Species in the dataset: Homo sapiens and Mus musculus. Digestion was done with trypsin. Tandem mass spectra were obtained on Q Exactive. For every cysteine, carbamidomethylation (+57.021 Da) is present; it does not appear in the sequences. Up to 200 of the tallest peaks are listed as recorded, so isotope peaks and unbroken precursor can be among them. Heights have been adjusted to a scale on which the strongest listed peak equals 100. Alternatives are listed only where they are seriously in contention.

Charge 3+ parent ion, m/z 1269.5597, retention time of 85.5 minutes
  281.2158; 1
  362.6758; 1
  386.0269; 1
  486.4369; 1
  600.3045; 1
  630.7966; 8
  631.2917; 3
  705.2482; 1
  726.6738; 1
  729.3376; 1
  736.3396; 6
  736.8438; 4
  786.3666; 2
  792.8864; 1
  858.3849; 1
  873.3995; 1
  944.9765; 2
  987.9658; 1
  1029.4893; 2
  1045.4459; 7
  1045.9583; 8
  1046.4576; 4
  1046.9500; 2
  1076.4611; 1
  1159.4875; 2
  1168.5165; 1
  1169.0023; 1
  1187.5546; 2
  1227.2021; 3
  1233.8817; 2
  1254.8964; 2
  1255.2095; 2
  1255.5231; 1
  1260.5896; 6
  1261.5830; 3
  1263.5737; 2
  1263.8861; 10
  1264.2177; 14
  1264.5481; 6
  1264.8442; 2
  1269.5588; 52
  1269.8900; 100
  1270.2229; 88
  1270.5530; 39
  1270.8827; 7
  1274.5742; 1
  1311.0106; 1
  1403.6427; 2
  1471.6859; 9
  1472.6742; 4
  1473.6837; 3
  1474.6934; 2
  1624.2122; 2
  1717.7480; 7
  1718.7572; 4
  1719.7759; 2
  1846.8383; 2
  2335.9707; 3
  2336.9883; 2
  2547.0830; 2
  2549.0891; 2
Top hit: SSERTPGAATASASGAAEDGACGCLPNPGTFEECHRK - 0.90
Monoisotopic mass: 3805.6479 Da
Share of listed intensity explained: 85%
Backbone bonds with an ion: 11 of 36
Organism: Homo sapiens
Order not fixed by the main ion series: S1-A8, A9-A11, S12-A13, G15-D19, G20-C24, P26-N27, P28-F31, C34-K37
Ions assigned: 1269.8900 (precursor+++ isotope), 1270.2229 (precursor+++ 2nd isotope), 1269.5588 (precursor+++), 1270.5530 (precursor+++ 3rd isotope), 1264.2177 (precursor-NH3+++ isotope), 1263.8861 (precursor-NH3+++), 1471.6859 (y12+), 630.7966 (y10++), 1717.7480 (b19+), 1045.4459 (y18++), 1260.5896 (y10+), 1264.5481 (precursor-NH3+++ 2nd isotope), 736.3396 (y12++), 1718.7572 (b19+ isotope), 736.8438 (y12++ isotope), 1261.5830 (y10+ isotope), 2335.9707 (b25+), 1187.5546 (b13+), 1263.5737 (precursor-H2O+++), 786.3666 (b8+), 2547.0830 (b27+), 2336.9883 (b25+ isotope), 1159.4875 (b25-H2O++), 1029.4893 (b11+), 792.8864 (y13++), 729.3376 (y5+), 858.3849 (y6+), 1168.5165 (b25++), 600.3045 (y4+), 1274.5742 (b14+)